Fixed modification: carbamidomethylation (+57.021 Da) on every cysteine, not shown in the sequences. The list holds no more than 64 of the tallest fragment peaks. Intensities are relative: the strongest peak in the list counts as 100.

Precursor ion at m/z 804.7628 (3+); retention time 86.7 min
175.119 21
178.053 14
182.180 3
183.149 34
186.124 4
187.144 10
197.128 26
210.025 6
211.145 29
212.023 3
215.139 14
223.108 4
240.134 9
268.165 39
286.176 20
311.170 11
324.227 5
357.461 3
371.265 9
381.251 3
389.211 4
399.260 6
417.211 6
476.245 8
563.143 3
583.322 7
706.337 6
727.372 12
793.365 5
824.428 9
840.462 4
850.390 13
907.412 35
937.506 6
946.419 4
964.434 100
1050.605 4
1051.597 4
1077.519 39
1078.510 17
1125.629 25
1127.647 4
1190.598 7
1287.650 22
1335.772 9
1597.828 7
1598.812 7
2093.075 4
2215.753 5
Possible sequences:
- LTALGSSGKPAAAPIIGGGSTESVDR 0.99
Theoretical neutral mass: 2411.2656 Da
Share of listed intensity explained: 81%
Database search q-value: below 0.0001
Protein: Kinteoplast poly(A) polymerase complex 1 subunit (LtaPh_3228700, A0A640KPE5)
Protein positions: 577-602
Species: Leishmania tarentolae
Precursor neutral mass: 2411.267 Da
Matched peaks:
y1 175.119
int PI-28 183.149
int GK 186.124
a2 187.144
b2-18 197.128
int PI 211.145
b2 215.139
int PAA 240.134
b3-18 268.165
b3 286.176
int PAAA 311.170
int PII 324.227
a4 371.265
b4-18 381.251
y3 389.211
b4 399.260
y4 476.245
y6 706.337
y7 793.365
y8 850.390
y9 907.412
y10-18 946.419
y10 964.434
y11 1077.519
b13 1125.629
y12 1190.598
y13 1287.650
b15 1335.772
y17 1597.828

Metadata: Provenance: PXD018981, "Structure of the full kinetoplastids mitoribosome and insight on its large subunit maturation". Species listed for the study: Leishmania tarentolae and Trypanosoma cruzi cruzi. The sample was digested using trypsin. Data acquired on Q Exactive.